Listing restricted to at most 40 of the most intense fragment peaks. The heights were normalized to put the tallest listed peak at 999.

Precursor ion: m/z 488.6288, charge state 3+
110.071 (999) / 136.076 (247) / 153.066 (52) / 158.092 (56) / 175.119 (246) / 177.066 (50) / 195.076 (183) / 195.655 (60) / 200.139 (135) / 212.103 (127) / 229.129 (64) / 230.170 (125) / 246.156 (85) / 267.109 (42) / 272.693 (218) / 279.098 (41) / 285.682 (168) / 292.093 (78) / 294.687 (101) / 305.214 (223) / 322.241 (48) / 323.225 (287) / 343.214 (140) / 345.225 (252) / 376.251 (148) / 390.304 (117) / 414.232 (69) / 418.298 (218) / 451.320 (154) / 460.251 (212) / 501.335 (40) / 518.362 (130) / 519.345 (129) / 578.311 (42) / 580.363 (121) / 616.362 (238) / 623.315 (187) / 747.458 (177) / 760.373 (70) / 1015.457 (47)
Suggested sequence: [TMTpro]-LTLDHEK[TMTpro]
Estimated probability: 99%
Elemental formula: C53[13C]14H112N12[15N]4O19
Precursor mass error: +0.3 ppm
Cleavages seen: 5 of 6
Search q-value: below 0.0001
Organism: Homo sapiens
Observed mass: 1462.865 Da
Matched peaks: Imm-H at 110.071 | tag ion at 305.214 | a1+ at 390.304 | b1+ at 418.298 | y1+ at 451.320 | b2-H2O+ at 501.335 | b2+ at 519.345 | y2+ at 580.363 | b4+ at 747.458

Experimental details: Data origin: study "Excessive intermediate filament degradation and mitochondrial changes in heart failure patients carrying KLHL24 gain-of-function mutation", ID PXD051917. Sample organism: Homo sapiens. For digestion, trypsin was used. Fragment spectra were generated by HCD and measured on Orbitrap Exploris 480.